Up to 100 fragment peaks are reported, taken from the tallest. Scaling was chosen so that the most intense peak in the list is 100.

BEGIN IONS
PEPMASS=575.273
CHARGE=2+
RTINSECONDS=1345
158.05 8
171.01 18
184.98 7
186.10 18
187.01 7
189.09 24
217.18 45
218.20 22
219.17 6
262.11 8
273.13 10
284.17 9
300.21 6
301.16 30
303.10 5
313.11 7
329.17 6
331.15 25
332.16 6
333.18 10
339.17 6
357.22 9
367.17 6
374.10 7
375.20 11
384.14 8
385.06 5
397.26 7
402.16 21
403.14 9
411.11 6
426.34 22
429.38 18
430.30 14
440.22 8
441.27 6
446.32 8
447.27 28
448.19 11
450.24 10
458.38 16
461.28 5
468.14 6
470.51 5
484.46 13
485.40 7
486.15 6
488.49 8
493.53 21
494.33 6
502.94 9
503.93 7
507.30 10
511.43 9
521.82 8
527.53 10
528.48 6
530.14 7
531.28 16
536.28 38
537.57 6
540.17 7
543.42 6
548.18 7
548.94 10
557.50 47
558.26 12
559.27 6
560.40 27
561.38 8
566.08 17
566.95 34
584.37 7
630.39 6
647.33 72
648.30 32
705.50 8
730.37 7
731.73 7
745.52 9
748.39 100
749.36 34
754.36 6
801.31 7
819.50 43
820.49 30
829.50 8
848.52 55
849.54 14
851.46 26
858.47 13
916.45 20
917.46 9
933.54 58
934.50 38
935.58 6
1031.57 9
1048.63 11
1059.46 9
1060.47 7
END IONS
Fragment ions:
218.20 y2
333.18 y3
447.27 y4
560.40 y5
647.33 y6
748.39 y7
819.50 y8
933.54 y9
1048.63 y10
217.18 b2
331.15 b3
402.16 b4
543.42 y5-NH3
630.39 y6-NH3
730.37 y7-H2O
916.45 y9-NH3
313.11 b3-H2O
384.14 b4-H2O
189.09 a2
303.10 a3
448.19 y4+i
561.38 y5+i
648.30 y6+i
749.36 y7+i
917.46 y9-NH3+i
934.50 y9+i
Suggested sequence: TDNATSLNDAK
ID confidence: 0.99
PTMs: none | Chemical formula: C45H76N14O21 | Calculated monoisotopic mass: 1148.5309 Da | Share of listed intensity explained: 44% | Bonds covered: 9 of 10 | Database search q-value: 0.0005 | Observed mass: 1148.531 Da | Residues the ladder does not order: A10-K11

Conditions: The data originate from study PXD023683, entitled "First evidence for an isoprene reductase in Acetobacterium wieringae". Conditions of this sample: organism: enrichment culture (Acetobacterium wieringae and Comamonas sp.); material: cells; medium: H2/bicarbonate minimal medium; treatment: no isoprene; time: 10 days. enzyme=trypsin. MS instrument: Orbitrap Fusion Lumos | fragmentation: HCD. The fragment scans are low resolution (about ±0.5 m/z).